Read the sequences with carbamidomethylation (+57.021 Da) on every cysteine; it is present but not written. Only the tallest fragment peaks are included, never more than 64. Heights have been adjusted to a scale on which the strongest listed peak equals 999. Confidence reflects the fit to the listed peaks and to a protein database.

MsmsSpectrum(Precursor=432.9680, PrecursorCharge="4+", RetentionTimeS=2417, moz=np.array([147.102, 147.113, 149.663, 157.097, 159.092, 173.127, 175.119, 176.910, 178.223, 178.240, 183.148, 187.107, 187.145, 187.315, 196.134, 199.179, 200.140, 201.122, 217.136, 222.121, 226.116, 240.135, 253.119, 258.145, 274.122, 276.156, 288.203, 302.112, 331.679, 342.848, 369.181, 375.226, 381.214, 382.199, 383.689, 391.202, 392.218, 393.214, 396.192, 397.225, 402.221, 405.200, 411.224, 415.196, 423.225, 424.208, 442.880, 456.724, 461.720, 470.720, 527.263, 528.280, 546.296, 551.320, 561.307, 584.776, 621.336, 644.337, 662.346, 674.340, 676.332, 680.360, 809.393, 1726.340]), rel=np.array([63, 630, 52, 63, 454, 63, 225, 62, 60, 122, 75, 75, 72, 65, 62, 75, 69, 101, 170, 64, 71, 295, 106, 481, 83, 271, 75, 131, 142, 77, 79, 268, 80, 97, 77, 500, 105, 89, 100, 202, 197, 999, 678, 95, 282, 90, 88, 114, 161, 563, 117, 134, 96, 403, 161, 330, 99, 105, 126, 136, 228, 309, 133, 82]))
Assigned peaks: 405.20 -> b6^2; 147.11 -> y1; 470.72 -> b7^2; 258.15 -> y2-H2O; 159.09 -> imm(W); 584.78 -> b9^2; 276.16 -> y2; 375.23 -> y3; 676.33 -> y5; 397.23 -> b3-NH3; 561.31 -> y4; 461.72 -> b7-H2O^2; 809.39 -> b6; 302.11 -> int. DW; 527.26 -> b8^2; 396.19 -> y9^3; 274.12 -> int. DW-CO
Candidates:
- RKEEEHMIDWVEK 99%
Modifications: none
Chemical formula: C75H117N21O24S
Share of listed intensity explained: 45%
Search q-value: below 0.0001
Protein's organism: Mus musculus
Observed mass: 1727.843 Da
Residues whose order the peaks leave open: R1-E4, E5-H6

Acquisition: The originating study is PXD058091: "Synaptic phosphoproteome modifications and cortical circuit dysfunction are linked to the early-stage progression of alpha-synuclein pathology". Sample: Mus musculus. Digestion protease: trypsin. Spectra from Orbitrap Fusion Lumos, fragmentation method HCD.